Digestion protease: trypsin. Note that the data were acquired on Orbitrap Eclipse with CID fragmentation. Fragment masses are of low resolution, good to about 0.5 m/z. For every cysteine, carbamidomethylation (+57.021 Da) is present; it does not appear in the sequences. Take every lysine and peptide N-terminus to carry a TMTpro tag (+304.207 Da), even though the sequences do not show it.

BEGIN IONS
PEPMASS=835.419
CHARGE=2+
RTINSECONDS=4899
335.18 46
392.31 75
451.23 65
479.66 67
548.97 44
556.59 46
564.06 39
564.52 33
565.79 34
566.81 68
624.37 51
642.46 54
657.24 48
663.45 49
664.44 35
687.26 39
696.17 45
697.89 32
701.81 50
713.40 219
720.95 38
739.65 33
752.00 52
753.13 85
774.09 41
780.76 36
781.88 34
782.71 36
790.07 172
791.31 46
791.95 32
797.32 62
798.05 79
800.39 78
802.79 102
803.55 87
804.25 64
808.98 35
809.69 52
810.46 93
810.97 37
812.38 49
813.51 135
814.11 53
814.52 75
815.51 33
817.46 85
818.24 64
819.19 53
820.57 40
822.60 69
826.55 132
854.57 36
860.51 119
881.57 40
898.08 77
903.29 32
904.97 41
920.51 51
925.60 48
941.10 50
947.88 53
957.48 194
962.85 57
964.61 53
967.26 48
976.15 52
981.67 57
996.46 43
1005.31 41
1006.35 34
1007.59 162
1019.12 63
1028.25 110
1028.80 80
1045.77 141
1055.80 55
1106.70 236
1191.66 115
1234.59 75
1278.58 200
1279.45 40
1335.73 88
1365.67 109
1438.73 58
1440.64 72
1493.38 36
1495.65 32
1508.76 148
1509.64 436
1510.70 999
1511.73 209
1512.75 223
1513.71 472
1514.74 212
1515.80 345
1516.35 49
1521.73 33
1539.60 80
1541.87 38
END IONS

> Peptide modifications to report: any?
Nope.

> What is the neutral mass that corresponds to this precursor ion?
1668.823 Da, calculated as (m/z − 1.00728) × 2.

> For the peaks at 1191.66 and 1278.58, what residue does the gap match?
The gap equals 86.92 and corresponds to serine (S), which has a residue mass of 87.03.

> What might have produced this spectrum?
* SSYAFFVQTCR (confident)

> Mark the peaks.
[(335.18, "y2"), (392.31, "b1"), (624.37, "b3-H2O"), (642.46, "b3"), (663.45, "y5"), (713.40, "b4"), (810.46, "y6"), (826.55, "precursor-H2O 2+"), (860.51, "b5"), (957.48, "y7"), (1007.59, "b6"), (1106.70, "b7"), (1191.66, "y9"), (1278.58, "y10"), (1279.45, "y10 M+1"), (1335.73, "b9")]

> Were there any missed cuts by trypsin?
Zero.

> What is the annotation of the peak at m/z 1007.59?
m/z 1007.59 = b6; the first 6 residues (SSYAFF), charge 1+.

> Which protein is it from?
High mobility group protein B1 (Hmgb1, P63158), residues 14 to 24; number of other genes with the same peptide: 1.